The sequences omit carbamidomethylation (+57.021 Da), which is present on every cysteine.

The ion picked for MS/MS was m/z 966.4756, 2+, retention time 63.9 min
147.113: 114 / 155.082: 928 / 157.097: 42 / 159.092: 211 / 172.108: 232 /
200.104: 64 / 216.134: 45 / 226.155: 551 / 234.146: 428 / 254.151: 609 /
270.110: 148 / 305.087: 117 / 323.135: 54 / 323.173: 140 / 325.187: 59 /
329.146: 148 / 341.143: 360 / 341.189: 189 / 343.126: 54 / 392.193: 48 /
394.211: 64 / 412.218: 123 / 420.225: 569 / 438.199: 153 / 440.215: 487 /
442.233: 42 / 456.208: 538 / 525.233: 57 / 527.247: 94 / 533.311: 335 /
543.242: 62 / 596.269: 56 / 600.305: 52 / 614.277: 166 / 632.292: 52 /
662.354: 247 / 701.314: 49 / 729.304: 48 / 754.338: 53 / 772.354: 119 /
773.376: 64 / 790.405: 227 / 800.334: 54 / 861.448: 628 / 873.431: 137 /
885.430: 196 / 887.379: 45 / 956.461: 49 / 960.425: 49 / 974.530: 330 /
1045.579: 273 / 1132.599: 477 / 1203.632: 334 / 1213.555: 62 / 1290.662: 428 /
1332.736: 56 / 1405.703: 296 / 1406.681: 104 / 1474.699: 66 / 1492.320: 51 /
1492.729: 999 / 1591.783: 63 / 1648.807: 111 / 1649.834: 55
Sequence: ADPGVSDSASAIAQELWSK
Conf.: 0.99
Mods: none
Formula: C83H130N22O31
Calculated mass: 1930.9272 Da
Cleavages seen: 17 of 18
Organism: Sordaria macrospora
Neutral mass: 1930.937 Da
Marked peaks: 1492.73 = y14; 155.08 = internal PG; 861.45 = y7; 254.15 = internal PGV; 420.23 = y3; 456.21 = internal PGVSD; 440.22 = b5; 1132.60 = y10; 1290.66 = y12; 234.15 = y2; 341.14 = b4; 533.31 = y4; 1203.63 = y11; 974.53 = y8; 1405.70 = y13; 1045.58 = y9; 662.35 = y5; 172.11 = internal AQ-CO; 790.41 = y6; 159.09 = Imm-W; 329.15 = internal AQE; 270.11 = internal DPG; 873.43 = y17(2+); 412.22 = a5; 147.11 = y1; 1648.81 = y16; 527.25 = b6; 1474.70 = y14-H2O; 200.10 = internal AQ; 773.38 = y6-NH3; 1591.78 = y15; 543.24 = internal PGVSDS; 800.33 = b9; 323.14 = b4-H2O; 701.31 = a8; 729.30 = b8; 887.38 = b10; 216.13 = y2-H2O; 157.10 = internal GV; 442.23 = internal IAQE

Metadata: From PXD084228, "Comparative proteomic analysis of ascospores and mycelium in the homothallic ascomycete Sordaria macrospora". The analysed material came from Sordaria macrospora. Sample details: genotype: wild type; medium: SWG medium. Proteolysis: trypsin. Which instrument and fragmentation? Q Exactive HF and HCD.